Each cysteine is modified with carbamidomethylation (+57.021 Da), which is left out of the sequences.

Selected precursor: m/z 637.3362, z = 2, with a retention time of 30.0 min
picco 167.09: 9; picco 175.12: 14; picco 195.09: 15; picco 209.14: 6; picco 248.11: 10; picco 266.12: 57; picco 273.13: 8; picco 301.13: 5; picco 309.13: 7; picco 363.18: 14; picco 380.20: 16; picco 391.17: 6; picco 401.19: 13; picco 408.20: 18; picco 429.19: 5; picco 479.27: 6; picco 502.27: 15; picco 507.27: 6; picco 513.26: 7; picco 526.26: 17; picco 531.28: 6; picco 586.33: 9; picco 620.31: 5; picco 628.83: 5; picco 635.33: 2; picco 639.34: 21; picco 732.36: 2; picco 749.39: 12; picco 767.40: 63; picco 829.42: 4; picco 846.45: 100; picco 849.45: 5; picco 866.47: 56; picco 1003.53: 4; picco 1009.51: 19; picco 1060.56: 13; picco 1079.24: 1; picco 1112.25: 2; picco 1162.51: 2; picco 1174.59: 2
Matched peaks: 175.12 y1 +R; 526.26 y4 +STY; 639.34 y5 +L; 767.40 y6 +Q; 866.47 y7 +V; 1003.53 y8 +H; 502.27 y8 2+; 1060.56 y9 +G; 1174.59 y10 +N; 408.20 b4; 507.27 b5 +V; 635.33 b6 +Q; 749.39 y6-H2O; 849.45 y7-NH3; 391.17 b4-NH3; 380.20 a4; 479.27 a5; 628.83 prec-NH3 2+; 167.09 int. GH-CO; 195.09 int. GH; 309.13 int. NGH
Shortlist: {"VNGHVQLSTYR": "almost certain"}
Mods: none; Share of listed intensity explained: 53%; Bonds covered: 8 of 10; Source protein: Complement component C9 (c9, A0A1S3LT49); Residues: 295-305; Species: Salmo salar; Precursor neutral mass: 1272.658 Da
Further peaks fit a co-eluting peptide: AGHYPYPVSQR [z=2] - 266.12 b3; 429.19 b4; 586.33 y5; 846.45 y7; 1009.51 y8

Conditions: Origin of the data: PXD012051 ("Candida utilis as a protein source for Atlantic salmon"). The sample was taken from Salmo salar. Experimental condition: material: blood plasma. The sample was digested using trypsin. The instrument in this experiment was Q Exactive.